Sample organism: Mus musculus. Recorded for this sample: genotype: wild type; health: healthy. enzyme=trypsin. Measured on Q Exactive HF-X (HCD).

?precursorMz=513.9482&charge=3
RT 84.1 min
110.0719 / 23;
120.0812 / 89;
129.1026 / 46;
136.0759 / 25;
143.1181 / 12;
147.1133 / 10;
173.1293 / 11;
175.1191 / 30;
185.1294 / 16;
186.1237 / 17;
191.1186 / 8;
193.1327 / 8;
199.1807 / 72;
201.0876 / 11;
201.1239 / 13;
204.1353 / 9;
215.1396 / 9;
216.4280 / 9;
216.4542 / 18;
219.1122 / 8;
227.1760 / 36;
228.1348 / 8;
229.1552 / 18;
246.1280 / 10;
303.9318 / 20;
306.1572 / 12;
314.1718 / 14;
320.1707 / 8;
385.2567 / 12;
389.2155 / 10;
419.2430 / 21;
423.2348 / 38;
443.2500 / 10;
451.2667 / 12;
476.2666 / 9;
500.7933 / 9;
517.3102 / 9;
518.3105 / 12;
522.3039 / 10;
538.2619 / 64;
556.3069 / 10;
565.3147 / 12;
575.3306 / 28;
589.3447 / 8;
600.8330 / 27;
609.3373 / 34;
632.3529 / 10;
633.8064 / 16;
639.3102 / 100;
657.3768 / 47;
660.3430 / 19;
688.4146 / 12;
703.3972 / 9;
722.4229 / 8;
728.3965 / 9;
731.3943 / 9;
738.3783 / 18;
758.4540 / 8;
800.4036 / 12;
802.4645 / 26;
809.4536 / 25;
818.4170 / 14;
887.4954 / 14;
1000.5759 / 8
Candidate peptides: {"RLENFASLSALYR": "near certain"}
Mods: none; Elemental formula: C69H110N20O20; Precursor mass error: +1.5 ppm; Explained intensity: 24%; Backbone bonds with an ion: 7 of 12; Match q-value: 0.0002; Protein's organism: Mus musculus; Neutral mass: 1538.823 Da
Labelled peaks: 175.1191 y1, 451.2667 y3, 522.3039 y4, 609.3373 y5, 722.4229 y6, 809.4536 y7, 660.3430 b5, 818.4170 b7, 320.1707 y2-H2O, 191.1186 b3-H2O++, 800.4036 b7-H2O, 632.3529 a5, 120.0812 immonium F, 136.0759 immonium Y